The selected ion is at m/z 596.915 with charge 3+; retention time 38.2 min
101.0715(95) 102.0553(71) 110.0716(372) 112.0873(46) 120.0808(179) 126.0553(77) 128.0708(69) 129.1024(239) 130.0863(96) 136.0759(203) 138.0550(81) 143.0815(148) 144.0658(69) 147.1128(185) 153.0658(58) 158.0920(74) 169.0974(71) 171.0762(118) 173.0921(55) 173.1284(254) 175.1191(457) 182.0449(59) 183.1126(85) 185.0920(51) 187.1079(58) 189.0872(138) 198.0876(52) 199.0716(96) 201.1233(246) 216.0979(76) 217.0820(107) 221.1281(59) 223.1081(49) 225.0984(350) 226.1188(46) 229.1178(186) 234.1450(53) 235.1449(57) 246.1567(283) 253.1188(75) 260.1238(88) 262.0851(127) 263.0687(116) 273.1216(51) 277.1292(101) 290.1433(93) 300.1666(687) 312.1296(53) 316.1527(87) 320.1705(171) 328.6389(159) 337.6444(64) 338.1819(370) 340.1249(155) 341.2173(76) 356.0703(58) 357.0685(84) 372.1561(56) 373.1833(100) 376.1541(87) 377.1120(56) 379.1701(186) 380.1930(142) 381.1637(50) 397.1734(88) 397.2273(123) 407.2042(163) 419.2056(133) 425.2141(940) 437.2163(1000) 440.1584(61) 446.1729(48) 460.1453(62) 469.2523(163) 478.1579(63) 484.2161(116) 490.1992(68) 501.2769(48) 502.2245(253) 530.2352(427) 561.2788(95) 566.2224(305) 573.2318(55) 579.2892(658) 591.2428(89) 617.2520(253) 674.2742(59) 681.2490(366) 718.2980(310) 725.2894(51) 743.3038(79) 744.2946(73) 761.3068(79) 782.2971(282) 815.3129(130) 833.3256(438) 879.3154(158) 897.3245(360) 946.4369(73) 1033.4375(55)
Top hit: LDM(+15.99)NTTSLDTDEM(+15.99)DR (99%)
Modified residues: oxidation on M3 and oxidation on M13; Chemical formula: C68H113N19O33S2; Calculated monoisotopic mass: 1787.7190 Da; Intensity explained: 29%; Bonds covered: 10 of 14; Protein match: Caper, isoform A (Caper, Q9VM49); Observed mass: 1787.723 Da; Order not shown by the fragments: L1-D2, T6-L8, E12-M13
Peak labels:
y1	175.12
y2	290.14
y4	566.22
y5	681.25
y6	782.30
y7	897.32
b2	229.12
b3	376.15
b4	490.20
b5	591.24
y1-NH3	158.09
y2-NH3	273.12
y3-CH4SO	373.18
y4-CH4SO	502.22
y5-CH4SO	617.25
y6-CH4SO	718.30
y7-CH4SO	833.33
y7-H2O	879.32
y7-H2O++	440.16
y9-CH4SO	1033.44
b5-H2O	573.23
b6-H2O	674.27
b7-H2O	761.31
a2	201.12
immonium E	102.06
immonium R-NH3	112.09

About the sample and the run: The biological source of the sample is Drosophila melanogaster. The digesting enzyme was trypsin. Spectra were recorded on Q Exactive using HCD fragmentation.